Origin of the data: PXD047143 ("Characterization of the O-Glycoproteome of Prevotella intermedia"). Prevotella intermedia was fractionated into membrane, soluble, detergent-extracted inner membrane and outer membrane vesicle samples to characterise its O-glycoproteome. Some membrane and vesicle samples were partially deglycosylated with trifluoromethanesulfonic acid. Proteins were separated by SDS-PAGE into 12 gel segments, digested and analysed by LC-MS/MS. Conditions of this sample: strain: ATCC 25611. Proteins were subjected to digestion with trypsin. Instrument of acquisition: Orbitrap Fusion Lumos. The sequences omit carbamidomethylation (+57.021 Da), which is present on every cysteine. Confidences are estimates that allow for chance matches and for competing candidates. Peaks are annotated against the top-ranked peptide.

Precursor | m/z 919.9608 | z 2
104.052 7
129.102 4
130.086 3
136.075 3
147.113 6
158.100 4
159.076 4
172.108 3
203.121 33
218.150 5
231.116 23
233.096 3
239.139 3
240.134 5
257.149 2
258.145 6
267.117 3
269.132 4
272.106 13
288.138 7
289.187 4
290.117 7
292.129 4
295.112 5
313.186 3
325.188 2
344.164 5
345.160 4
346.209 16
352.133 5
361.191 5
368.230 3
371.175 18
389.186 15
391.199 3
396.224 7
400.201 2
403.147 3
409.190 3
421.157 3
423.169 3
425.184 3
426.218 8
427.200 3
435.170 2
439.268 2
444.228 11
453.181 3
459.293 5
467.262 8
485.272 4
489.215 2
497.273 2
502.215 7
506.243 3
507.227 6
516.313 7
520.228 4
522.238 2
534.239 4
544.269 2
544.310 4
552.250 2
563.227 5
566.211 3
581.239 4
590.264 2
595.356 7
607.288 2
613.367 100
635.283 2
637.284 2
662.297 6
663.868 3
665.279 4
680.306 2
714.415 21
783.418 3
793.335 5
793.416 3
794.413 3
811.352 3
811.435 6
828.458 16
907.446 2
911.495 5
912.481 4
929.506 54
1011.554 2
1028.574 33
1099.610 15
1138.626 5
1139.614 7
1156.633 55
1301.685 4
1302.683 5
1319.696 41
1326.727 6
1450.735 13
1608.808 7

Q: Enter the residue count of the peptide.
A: Peptide length = 19 residues.

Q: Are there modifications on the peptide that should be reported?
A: No modification to report.

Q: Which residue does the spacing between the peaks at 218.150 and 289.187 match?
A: Observed 71.037, residue mass 71.037, matched to alanine (A).

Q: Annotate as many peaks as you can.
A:
imm. M: 104.052
y1-H2O: 129.102
y1-NH3: 130.086
imm. Y: 136.075
y1: 147.113
int GT: 159.076
a2: 203.121
y2: 218.150
b2: 231.116
int TM: 233.096
int VGT-H2O: 240.134
int VGT: 258.145
int MY-CO: 267.117
int GTM-H2O: 272.106
b3: 288.138
y3: 289.187
int GTM: 290.117
int YGA: 292.129
int MY: 295.112
int LGAA: 313.186
int PGLG: 325.188
y4: 346.209
int MYG: 352.133
a4: 361.191
b4-H2O: 371.175
b4: 389.186
int YGAV: 391.199
int PGLGA: 396.224
int MYGA: 423.169
int GTMY: 453.181
y5: 459.293
int PGLGAA: 467.262
b5-H2O: 502.215
y6: 516.313
b5: 520.228
y7: 613.367
b6-H2O: 665.279
y8: 714.415
b8-H2O: 793.335
b8: 811.352
y9-NH3: 811.435
y9: 828.458
y10-H2O: 911.495
y10-NH3: 912.481
y10: 929.506
y11-NH3: 1011.554
y11: 1028.574
y12: 1099.610
y13-H2O: 1138.626
y13-NH3: 1139.614
y13: 1156.633
y14-H2O: 1301.685
y14-H2O isotope: 1302.683
y14: 1319.696
y15: 1450.735
y17: 1608.808

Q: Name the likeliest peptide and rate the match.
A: MVGTMYGAVTNTPGLGAAK 0.99

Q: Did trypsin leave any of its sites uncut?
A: Missed sites: 0.